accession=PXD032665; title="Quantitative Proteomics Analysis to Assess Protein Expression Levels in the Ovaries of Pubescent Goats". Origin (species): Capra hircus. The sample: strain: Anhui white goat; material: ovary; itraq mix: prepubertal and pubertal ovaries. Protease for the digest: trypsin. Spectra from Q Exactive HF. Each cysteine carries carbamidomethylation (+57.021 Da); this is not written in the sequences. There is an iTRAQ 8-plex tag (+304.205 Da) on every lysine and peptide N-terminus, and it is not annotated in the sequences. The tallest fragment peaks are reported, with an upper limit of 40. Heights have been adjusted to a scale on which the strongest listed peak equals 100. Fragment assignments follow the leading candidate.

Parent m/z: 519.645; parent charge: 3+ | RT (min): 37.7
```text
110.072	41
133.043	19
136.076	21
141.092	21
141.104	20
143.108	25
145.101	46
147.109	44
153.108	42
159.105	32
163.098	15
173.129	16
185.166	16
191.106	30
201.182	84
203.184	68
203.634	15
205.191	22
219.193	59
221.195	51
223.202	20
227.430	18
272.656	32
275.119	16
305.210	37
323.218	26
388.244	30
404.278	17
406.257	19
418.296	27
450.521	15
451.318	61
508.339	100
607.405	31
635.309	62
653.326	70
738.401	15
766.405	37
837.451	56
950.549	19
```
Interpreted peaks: {"451.318": "y1+ +K", "508.339": "y2+ +G", "607.405": "y3+ +V", "406.257": "b1+ +T", "653.326": "b3+ +CS", "766.405": "b4+ +I", "837.451": "b5+ +A", "635.309": "b3-H2O+", "133.043": "immonium C(cam)", "305.210": "tag ion"}
Proposed peptides:
- TCSIALVGK	confident, 99%
PTMs: only the fixed ones
Monoisotopic mass: 1555.9217 Da
Explained intensity: 35%
Bond coverage: 7 of 8
Order not shown by the fragments: C2-S3